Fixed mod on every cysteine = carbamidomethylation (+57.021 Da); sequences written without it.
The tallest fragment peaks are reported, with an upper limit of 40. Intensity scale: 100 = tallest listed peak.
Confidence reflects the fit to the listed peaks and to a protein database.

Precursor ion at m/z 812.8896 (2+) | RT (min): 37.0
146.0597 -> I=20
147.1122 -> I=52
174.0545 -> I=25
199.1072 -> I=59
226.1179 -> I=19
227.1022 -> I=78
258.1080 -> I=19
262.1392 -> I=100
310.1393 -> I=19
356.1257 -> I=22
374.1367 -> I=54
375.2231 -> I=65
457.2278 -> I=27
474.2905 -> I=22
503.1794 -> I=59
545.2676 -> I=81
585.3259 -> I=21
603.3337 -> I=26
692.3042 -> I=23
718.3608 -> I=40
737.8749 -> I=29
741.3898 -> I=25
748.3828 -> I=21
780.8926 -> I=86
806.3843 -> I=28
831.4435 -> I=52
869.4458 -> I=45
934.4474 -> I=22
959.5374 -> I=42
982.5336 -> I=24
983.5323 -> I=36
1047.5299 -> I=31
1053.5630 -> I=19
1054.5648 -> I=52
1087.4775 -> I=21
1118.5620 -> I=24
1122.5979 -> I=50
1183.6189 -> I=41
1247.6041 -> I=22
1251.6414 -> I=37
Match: [Delta:H(2)C(2)]-EAM[Oxidation]EYKIDEVLDK
How sure: 90%
PTMs: an acetaldehyde adduct on the N-terminus and oxidation on M3
Theoretical neutral mass: 1623.7702 Da
Bond coverage: 11 of 12
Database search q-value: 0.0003
Protein: Cell division ATP-binding protein FtsE (Fjoh_2245, A5FHQ2)
Protein positions: 138-150
Order not shown by the fragments: E1-A2
Interpreted peaks: 262.1392 -> y2 | 780.8926 -> prec-CH4SO++ | 227.1022 -> b2 | 375.2231 -> y3 | 199.1072 -> a2 | 503.1794 -> b4 | 374.1367 -> b3 | 147.1122 -> y1 | 831.4435 -> y7 | 1122.5979 -> y9 | 959.5374 -> y8 | 718.3608 -> y6 | 1251.6414 -> y10 | 457.2278 -> int IDEV | 603.3337 -> y5 | 474.2905 -> y4 | 356.1257 -> b3-H2O | 585.3259 -> y5-H2O | 310.1393 -> b3-CH4SO

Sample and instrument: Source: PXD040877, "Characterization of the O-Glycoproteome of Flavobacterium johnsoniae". The sample under study is from Flavobacterium johnsoniae UW101. Sample details: strain: UW101; extract: SDS-PAGE gel bands, trypsin digest. The peptides result from digestion with trypsin. Acquisition instrument: Orbitrap Fusion Lumos.